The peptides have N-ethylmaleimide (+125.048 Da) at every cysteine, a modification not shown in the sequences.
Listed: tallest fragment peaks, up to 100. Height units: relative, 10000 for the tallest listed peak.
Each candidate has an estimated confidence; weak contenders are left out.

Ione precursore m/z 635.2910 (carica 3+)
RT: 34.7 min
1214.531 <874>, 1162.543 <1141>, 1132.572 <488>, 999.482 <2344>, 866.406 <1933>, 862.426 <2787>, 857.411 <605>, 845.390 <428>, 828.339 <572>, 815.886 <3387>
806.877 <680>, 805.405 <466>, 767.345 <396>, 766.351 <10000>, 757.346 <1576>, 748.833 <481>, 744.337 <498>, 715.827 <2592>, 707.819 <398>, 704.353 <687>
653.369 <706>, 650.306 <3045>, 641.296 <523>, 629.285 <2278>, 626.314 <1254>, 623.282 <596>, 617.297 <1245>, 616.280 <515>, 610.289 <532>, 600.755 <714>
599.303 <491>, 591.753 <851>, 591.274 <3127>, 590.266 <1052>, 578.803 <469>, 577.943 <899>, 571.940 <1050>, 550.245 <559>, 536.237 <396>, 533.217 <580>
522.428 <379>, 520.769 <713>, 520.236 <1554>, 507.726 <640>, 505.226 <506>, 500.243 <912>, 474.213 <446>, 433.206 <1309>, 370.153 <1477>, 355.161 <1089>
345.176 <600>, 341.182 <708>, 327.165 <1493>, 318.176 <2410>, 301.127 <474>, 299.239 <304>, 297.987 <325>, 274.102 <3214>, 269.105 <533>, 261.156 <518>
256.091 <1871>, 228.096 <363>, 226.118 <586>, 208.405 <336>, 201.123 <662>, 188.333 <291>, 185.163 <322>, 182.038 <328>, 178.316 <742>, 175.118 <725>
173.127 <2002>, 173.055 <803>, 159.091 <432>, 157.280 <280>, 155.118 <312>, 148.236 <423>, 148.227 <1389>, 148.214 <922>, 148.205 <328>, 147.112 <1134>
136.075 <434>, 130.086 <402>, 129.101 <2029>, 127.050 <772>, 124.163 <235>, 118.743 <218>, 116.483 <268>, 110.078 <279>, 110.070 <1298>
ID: GDTVTMHYHGTLASN[Deamidated]GNK (very high)
PTMs: deamidation on N15 | Theoretical neutral mass: 1902.8530 Da | Intensity explained: 71% | Bonds covered: 17 of 17 | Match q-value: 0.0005
Identified fragments:
110.070 → imm H
129.101 → y1-H2O+
130.086 → y1-NH3+
136.075 → imm Y
147.112 → y1+
173.055 → b2+
173.127 → internal TV-CO
201.123 → internal TV
256.091 → b3-H2O+
261.156 → y2+
269.105 → internal MH
274.102 → b3+
301.127 → internal HY
318.176 → y3+
355.161 → b4-H2O+
370.153 → internal TMH
433.206 → y4+
474.213 → b5+
500.243 → y10++
520.236 → y5+
533.217 → internal TMHY
577.943 → y16+++
591.274 → y6+
591.753 → b11-H2O++
600.755 → b11++
616.280 → y17+++
629.285 → p-H2O+++
641.296 → y12-H2O++
650.306 → y12++
704.353 → y7+
715.827 → y13++
757.346 → y14-H2O++
766.351 → y14++
805.405 → y8+
806.877 → y15-H2O++
815.886 → y15++
845.390 → y9-NH3+
857.411 → y16-H2O++
862.426 → y9+
866.406 → y16++
999.482 → y10+
1162.543 → y11+

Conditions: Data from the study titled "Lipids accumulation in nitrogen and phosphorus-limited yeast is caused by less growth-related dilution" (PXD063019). The study covers Yarrowia lipolytica and Rhodotorula toruloides. The sample: strain: IFO0880; material: cells; method: label-free data-dependent acquisition, Orbitrap Fusion Lumos. The proteins were cleaved with trypsin. Note that fragmentation was by HCD.